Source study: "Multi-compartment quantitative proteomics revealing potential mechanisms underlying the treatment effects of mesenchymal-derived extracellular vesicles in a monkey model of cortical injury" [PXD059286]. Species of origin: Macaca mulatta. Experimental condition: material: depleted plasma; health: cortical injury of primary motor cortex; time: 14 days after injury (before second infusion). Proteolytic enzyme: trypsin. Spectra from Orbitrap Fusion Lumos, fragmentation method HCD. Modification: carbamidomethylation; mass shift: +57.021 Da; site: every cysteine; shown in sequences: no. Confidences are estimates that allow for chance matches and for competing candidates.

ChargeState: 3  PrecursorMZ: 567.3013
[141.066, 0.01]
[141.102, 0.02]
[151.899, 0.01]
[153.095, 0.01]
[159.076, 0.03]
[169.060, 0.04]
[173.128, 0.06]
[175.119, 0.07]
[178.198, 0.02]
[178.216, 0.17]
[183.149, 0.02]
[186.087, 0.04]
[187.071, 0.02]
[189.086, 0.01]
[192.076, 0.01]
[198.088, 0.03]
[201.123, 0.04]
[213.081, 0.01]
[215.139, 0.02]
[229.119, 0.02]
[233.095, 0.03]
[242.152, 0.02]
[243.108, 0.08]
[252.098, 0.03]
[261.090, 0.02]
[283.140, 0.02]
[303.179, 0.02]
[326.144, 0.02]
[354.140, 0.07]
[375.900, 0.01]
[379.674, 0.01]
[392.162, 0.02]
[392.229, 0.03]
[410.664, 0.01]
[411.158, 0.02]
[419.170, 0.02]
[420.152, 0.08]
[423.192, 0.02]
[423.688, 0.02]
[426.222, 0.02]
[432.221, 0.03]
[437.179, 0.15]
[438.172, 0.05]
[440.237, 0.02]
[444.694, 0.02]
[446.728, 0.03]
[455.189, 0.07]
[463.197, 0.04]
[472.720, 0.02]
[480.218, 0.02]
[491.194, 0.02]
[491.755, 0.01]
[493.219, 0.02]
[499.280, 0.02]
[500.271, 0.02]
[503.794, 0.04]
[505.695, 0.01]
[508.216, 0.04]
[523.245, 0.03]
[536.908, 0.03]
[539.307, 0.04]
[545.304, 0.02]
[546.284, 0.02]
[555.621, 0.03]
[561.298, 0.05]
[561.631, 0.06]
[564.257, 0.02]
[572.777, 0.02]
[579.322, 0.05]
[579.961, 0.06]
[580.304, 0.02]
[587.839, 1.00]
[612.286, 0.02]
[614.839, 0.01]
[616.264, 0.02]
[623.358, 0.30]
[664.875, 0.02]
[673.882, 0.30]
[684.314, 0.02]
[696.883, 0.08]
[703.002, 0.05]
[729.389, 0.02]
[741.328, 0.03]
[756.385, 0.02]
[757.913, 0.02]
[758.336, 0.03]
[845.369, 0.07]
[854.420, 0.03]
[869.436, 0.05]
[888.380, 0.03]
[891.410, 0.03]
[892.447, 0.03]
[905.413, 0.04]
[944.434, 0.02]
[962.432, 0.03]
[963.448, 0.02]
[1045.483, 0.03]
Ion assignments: y(1) = 175.119, y(8)^2 = 503.794, y(10)^2 = 587.839, y(11)^2 = 623.358, y(12)^2 = 673.882, b(2) = 169.060, b(4) = 354.140, b(5) = 455.189, y(10)-17^2 = 579.322, y(11)-17^2 = 614.839, y(12)-18^2 = 664.875, y(14)-17^2 = 757.913, b(5)-18 = 437.179, b(6)-18 = 508.216, a(2) = 141.066, a(3) = 198.088, a(4) = 326.144, p-18^3 = 561.298, p-17^3 = 561.631, internal AS = 159.076, internal GQ = 186.087, internal ST = 189.086, internal GGQ = 243.108
Interpretation: (-18.01)-EGGQTAPASTRLFQVR, very low